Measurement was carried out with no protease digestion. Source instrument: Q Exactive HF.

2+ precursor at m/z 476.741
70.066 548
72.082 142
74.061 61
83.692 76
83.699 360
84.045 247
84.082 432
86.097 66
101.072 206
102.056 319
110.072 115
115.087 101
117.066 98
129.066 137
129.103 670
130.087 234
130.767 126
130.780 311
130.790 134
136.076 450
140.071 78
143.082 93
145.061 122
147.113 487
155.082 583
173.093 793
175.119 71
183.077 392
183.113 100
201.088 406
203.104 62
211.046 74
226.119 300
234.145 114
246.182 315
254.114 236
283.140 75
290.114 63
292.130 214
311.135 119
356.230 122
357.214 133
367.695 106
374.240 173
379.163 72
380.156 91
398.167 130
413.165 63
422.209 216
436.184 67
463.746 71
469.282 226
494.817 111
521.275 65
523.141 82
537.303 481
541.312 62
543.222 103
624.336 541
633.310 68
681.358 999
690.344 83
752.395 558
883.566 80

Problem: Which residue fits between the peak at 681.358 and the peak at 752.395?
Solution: The distance between the peaks is 71.037, which fits the residue mass of alanine (A), 71.037.

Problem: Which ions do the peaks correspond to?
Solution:
72.082	Imm-V
84.045	Imm-E-H2O
84.082	Imm-K-NH3
101.072	Imm-Q
102.056	a1
115.087	AA-CO internal
117.066	GS-CO internal
129.066	AG internal
129.103	y1-H2O
130.087	y1-NH3
136.076	Imm-Y
143.082	AA internal
145.061	GS internal
147.113	y1
173.093	a2
183.077	b2-H2O
201.088	b2
246.182	y2
254.114	b3-H2O
292.130	YQ internal
311.135	b4-H2O
356.230	y3-H2O
357.214	y3-NH3
367.695	y7-H2O(2+)
374.240	y3
379.163	SYQ internal
398.167	b5-H2O
436.184	GSYQ internal
537.303	y4
624.336	y5
681.358	y6
752.395	y7

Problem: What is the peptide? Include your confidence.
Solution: EAAGSYQVK
Chance of being right: 99%
Competing matches: none